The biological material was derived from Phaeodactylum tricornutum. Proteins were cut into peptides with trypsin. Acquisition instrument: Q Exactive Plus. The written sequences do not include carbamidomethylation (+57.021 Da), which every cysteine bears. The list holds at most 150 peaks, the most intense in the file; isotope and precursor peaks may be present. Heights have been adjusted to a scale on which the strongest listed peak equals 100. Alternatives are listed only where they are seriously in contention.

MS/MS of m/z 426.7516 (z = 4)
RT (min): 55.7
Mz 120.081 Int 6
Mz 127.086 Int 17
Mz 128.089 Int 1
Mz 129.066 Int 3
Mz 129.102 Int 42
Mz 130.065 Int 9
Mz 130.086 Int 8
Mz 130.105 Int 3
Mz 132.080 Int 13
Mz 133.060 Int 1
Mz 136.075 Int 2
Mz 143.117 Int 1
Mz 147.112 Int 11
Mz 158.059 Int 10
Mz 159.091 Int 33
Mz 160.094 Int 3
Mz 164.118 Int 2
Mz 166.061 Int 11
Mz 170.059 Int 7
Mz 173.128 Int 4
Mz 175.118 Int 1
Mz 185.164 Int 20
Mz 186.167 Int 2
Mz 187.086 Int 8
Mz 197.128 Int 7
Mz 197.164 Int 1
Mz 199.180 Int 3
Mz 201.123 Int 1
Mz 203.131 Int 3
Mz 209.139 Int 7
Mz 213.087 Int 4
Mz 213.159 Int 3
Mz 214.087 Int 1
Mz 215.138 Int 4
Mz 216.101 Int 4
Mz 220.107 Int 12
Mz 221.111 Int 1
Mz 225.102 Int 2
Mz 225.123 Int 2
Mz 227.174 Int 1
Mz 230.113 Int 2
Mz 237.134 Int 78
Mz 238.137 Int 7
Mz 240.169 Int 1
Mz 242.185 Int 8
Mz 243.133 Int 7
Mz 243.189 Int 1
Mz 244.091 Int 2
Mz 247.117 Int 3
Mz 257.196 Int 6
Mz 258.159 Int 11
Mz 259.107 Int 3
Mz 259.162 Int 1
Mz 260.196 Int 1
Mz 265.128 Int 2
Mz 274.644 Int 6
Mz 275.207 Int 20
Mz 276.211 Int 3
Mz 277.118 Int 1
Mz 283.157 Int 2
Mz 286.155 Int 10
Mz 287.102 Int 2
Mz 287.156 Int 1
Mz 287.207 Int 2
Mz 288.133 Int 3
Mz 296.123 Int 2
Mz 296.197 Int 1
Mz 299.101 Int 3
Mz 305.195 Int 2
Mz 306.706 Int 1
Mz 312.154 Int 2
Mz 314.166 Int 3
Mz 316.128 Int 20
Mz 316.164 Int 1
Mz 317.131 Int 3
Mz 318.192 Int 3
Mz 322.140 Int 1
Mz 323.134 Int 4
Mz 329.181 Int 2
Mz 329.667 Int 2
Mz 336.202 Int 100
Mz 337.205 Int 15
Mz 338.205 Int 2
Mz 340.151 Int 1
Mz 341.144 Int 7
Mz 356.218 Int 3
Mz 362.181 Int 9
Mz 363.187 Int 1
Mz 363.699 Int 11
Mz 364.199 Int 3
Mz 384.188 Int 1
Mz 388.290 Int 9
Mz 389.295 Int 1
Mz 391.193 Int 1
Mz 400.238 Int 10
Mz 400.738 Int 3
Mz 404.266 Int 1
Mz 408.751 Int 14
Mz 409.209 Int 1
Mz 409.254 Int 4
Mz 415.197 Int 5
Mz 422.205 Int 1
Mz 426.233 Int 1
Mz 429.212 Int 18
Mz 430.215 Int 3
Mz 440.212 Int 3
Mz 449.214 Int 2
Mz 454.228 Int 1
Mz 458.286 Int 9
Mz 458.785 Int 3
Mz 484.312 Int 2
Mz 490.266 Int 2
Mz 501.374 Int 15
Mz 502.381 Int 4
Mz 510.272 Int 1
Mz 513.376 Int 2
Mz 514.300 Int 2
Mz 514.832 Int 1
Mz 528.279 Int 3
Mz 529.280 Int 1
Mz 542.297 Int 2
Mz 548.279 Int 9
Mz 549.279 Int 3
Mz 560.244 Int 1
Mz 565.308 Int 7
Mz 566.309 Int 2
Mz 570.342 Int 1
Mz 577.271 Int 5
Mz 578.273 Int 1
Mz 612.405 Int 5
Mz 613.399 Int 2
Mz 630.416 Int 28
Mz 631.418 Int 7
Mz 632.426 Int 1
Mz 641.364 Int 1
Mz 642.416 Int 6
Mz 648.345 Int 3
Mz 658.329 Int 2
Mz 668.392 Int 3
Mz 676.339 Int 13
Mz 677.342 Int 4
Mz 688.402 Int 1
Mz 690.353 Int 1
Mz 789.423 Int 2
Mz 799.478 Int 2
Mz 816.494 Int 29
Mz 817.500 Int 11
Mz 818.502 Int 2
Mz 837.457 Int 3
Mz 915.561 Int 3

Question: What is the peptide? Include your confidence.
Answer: VHVPDQLVWELIKK
Reliability: very high, 99%

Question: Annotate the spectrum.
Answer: 147.112 -> y1 | 275.207 -> y2 | 388.290 -> y3 | 501.374 -> y4 | 630.416 -> y5 | 816.494 -> y6 | 408.751 -> y6 2+ | 915.561 -> y7 | 458.286 -> y7 2+ | 514.832 -> y8 2+ | 237.134 -> b2 | 336.202 -> b3 | 548.279 -> b5 | 274.644 -> b5 2+ | 676.339 -> b6 | 789.423 -> b7 | 129.102 -> y1-H2O | 130.086 -> y1-NH3 | 257.196 -> y2-H2O | 612.405 -> y5-H2O | 306.706 -> y5-H2O 2+ | 400.238 -> y6-NH3 2+ | 570.342 -> y9-NH3 2+ | 318.192 -> b3-H2O | 658.329 -> b6-H2O | 329.667 -> b6-H2O 2+ | 209.139 -> a2 | 648.345 -> a6 | 185.164 -> int LV-CO | 197.128 -> int VP | 199.180 -> int LI-CO | 213.087 -> int PD | 213.159 -> int LV | 215.138 -> int EL-CO | 225.123 -> int EL-H2O | 227.174 -> int LI | 242.185 -> int IK | 243.133 -> int EL | 244.091 -> int DQ | 258.159 -> int VW-CO | 286.155 -> int VW | 288.133 -> int WE-CO | 312.154 -> int VPD | 316.128 -> int WE | 338.205 -> int ELI-H2O | 341.144 -> int PDQ | 356.218 -> int ELI | 415.197 -> int VWE | 429.212 -> int WEL | 440.212 -> int VPDQ | 449.214 -> int HVPD | 454.228 -> int PDQL | 484.312 -> int ELIK | 528.279 -> int LVWE | 542.297 -> int WELI | 159.091 -> W immonium | 130.105 -> y1-H2O isotope | 160.094 -> W immonium isotope | 186.167 -> int LV-CO isotope | 238.137 -> b2 isotope | 243.189 -> int IK isotope | 259.162 -> int VW-CO isotope | 276.211 -> y2 isotope | 287.156 -> int VW isotope | 317.131 -> int WE isotope | 337.205 -> b3 isotope | 389.295 -> y3 isotope | 400.738 -> y6-NH3 2+ isotope | 409.254 -> y6 2+ isotope | 430.215 -> int WEL isotope | 458.785 -> y7 2+ isotope | 502.381 -> y4 isotope | 529.280 -> int LVWE isotope | 549.279 -> b5 isotope | 631.418 -> y5 isotope | 632.426 -> y5 2nd isotope | 677.342 -> b6 isotope | 817.500 -> y6 isotope | 818.502 -> y6 2nd isotope

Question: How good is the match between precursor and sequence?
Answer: We calculate m/z 426.7515, so the error is +0.2 ppm.

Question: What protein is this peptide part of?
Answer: Ribosomal eL28/Mak16 domain-containing protein (PTTT1_LOCUS44588, A0A8J9SD54), residues 2 to 15.

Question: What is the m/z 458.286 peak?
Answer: m/z 458.286 is due to y7 2+, that is, the last 7 residues (VWELIKK), charge 2+.

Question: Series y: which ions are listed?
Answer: y1, y2, y3, y4, y5, y6, y7 and y8.